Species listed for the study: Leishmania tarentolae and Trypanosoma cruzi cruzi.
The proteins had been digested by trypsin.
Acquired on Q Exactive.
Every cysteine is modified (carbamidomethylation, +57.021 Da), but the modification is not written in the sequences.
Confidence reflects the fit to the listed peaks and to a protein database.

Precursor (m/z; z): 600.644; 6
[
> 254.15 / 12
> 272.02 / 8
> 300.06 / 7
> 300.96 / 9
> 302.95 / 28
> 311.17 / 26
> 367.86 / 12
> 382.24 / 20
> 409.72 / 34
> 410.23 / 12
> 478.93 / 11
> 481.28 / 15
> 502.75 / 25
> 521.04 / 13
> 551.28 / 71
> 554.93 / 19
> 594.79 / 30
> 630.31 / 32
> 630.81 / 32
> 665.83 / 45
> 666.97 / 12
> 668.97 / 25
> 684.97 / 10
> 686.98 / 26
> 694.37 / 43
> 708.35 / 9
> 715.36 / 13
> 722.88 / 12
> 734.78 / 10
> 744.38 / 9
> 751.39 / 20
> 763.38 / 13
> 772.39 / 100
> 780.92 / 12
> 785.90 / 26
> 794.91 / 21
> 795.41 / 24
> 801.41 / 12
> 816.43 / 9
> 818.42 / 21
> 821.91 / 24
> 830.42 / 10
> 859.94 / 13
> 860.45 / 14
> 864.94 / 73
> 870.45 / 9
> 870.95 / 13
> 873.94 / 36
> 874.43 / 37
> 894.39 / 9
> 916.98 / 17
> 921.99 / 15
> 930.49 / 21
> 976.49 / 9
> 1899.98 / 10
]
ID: AIFRRPTLSETDGGSASIPVGGVAASPADTSAPMRR
Certainty: 0.90
Elemental formula: C152H252N48O51S; Share of listed intensity explained: 70%; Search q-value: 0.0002; Measured neutral mass: 3597.820 Da
Labelled peaks:
ion	m/z
internal-PVG	254.15
internal-PVGG	311.17
y10+++	367.86
y7++	409.72
internal-PVGGVA	481.28
y9++	502.75
y10++	551.28
y11++	594.79
y12++	630.31
y12++ 13C	630.81
y13++	665.83
b12++	694.37
y14++	715.36
b13++	722.88
b14++	751.39
y16-H2O++	763.38
y16++	772.39
b15-H2O++	785.90
b15++	794.91
b15++ 13C	795.41
y7-NH3	801.41
y7	818.42
y17++	821.91
b16++	830.42
b17-H2O++	864.94
y18++	870.45
y18++ 13C	870.95
b17++	873.94
b18-NH3++	921.99
b18++	930.49